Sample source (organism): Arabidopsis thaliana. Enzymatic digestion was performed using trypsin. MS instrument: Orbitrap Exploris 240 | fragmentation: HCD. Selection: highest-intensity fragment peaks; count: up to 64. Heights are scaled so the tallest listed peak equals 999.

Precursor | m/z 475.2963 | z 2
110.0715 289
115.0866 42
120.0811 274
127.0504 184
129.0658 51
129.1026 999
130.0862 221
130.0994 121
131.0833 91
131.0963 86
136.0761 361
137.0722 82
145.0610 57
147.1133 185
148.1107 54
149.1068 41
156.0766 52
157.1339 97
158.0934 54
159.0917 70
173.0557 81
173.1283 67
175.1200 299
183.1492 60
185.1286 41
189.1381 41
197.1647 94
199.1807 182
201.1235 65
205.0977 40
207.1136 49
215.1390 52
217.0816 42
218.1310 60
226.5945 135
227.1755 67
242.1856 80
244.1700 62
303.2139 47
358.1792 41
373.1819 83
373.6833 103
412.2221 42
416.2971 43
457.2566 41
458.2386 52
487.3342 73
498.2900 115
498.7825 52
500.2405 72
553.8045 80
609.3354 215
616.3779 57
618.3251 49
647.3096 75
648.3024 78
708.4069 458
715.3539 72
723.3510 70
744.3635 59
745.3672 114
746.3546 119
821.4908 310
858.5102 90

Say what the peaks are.
- 175.1200: y1
- 609.3354: y5
- 708.4069: y6
- 821.4908: y7
- 242.1856: b2
- 158.0934: y1-NH3
- 498.2900: b5-NH3
- 120.0811: imm(F)

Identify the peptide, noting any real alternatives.
KLVSSFIR
Posterior probability: 0.98

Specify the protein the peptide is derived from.
Protein PALE CRESS, chloroplastic (PAC, Q39089), residues 112 to 119; it is shared, with other genes numbering 2.

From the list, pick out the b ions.
b2.

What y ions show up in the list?
y1, y5, y6 and y7.